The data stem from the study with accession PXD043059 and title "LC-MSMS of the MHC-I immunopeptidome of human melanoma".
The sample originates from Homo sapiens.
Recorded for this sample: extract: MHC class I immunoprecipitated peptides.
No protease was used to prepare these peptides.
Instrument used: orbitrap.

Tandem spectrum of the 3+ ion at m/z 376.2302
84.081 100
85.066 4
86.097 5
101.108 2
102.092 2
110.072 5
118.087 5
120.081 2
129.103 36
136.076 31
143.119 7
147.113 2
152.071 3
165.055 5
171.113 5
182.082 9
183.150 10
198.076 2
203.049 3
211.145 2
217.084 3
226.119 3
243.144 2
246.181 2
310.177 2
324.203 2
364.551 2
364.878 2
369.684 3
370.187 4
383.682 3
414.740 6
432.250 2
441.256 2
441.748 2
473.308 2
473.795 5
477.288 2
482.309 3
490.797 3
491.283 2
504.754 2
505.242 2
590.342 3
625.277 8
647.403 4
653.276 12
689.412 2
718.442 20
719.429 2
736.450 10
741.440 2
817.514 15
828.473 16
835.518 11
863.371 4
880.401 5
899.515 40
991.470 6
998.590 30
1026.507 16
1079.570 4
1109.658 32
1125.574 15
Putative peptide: KVASFRKKY [very strong]
Modified residues: none
Monoisotopic mass: 1125.6659 Da
Mass error: +2.6 ppm
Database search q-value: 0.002
Species: Homo sapiens
Neutral mass: 1125.669 Da
Order taken from the database: F5-R6
Annotated peaks: 84.081 [K-NH3 immonium], 101.108 [a1], 120.081 [F immonium], 136.076 [Y immonium], 182.082 [y1], 211.145 [b2-NH3], 310.177 [y2], 414.740 [y6 2+], 441.256 [y7-H2O 2+], 441.748 [y7-NH3 2+], 473.308 [b8 2+], 490.797 [y8-H2O 2+], 491.283 [y8-NH3 2+], 689.412 [b6], 741.440 [y5], 817.514 [b7], 828.473 [y6], 899.515 [y7], 998.590 [y8]